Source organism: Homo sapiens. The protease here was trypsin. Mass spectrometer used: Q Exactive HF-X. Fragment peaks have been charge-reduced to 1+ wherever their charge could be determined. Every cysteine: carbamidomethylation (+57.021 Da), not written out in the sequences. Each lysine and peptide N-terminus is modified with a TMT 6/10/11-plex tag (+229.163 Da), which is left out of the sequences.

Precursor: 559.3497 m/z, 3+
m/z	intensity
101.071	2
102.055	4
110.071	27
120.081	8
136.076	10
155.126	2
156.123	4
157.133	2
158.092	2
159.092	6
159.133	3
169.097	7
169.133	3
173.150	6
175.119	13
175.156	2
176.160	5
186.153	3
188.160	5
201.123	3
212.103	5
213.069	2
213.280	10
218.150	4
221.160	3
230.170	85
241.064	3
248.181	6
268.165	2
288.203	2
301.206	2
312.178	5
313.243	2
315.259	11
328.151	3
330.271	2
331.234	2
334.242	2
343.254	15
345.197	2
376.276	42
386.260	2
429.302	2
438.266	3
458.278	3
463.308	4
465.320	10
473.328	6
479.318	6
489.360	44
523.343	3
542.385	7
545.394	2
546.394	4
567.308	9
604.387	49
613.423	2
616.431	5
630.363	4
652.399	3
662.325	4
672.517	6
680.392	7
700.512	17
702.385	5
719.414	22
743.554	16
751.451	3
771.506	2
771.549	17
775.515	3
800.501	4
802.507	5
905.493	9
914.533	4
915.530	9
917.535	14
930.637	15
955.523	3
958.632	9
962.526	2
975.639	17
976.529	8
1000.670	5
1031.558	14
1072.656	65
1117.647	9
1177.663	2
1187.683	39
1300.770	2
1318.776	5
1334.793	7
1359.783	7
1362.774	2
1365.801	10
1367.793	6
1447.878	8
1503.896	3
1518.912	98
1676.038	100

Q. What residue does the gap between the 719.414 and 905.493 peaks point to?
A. Here the gap is 186.079, a match for tryptophan (W) with its residue mass of 186.079.

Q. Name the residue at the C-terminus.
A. It is lysine (K).

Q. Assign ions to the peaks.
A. 376.276 (y1 +K), 489.360 (y2 +I), 604.387 (y3 +D), 719.414 (y4 +N(deam)), 905.493 (y5 +W), 976.529 (y6 +A), 343.254 (b1 +L), 700.512 (b2 +K), 771.549 (b3 +A), 479.318 (b4^2+ +W), 1072.656 (b5 +N(deam)), 1187.683 (b6 +D), 1300.770 (b7 +I), 702.385 (y4-NH3), 315.259 (a1), 672.517 (a2), 743.554 (a3), 1676.038 (parent), 159.092 (immonium W), 230.170 (whole tag)

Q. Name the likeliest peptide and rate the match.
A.
#1 LKAWN(deam)DIK - very strong

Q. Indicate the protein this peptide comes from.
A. Large ribosomal subunit protein uL4 (RPL4, P36578), residues 174 to 181.

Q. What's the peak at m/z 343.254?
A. At m/z 343.254 the ion is b1, which denotes the first residue (L), charge 1+.